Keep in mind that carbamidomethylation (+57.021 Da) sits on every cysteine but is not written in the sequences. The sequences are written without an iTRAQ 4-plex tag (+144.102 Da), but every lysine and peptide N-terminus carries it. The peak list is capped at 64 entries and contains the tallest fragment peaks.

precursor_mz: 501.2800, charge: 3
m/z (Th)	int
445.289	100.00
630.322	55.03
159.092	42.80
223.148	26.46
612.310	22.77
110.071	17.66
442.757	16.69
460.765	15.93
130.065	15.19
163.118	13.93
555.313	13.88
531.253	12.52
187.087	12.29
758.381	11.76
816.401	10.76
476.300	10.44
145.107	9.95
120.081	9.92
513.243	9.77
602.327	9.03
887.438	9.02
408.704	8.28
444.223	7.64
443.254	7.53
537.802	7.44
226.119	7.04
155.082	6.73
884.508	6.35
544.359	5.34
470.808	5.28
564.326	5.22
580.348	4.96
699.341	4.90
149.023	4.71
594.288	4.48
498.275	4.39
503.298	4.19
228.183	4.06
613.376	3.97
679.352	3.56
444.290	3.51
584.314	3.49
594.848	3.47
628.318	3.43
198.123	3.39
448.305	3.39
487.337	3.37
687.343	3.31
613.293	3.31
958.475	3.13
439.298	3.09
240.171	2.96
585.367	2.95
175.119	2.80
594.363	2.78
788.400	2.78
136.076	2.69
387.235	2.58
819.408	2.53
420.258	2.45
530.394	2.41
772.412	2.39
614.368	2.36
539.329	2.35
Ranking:
1. DSPSVWAAVPGK - 99%
PTMs: only the fixed ones
Calculated monoisotopic mass: 1500.8180 Da
Precursor mass error: +0.1 ppm
Intensity explained: 52%
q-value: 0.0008
Source protein: Profilin-1 (PFN1, P07737)
Location: 27-38
Precursor neutral mass: 1500.818 Da
Stretches of unproven order: D1-P3, P10-K12
Annotation:
- y3, 445.29
- b5, 630.32
- Imm-W, 159.09
- y3²⁺, 223.15
- b5-H2O, 612.31
- b4, 531.25
- b6, 816.40
- b4-H2O, 513.24
- a5, 602.33
- b7, 887.44
- b3, 444.22
- internal-PG, 155.08
- y4, 544.36
- b8, 958.48

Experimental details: Sample from Homo sapiens. Sample conditions: strain: HCT116; material: cells; health: colorectal cancer; itraq mix: metastatic clone (116, 117) vs non-metastatic parent clone (114, 115). Protease used: trypsin. Acquisition was done on LTQ Orbitrap Velos.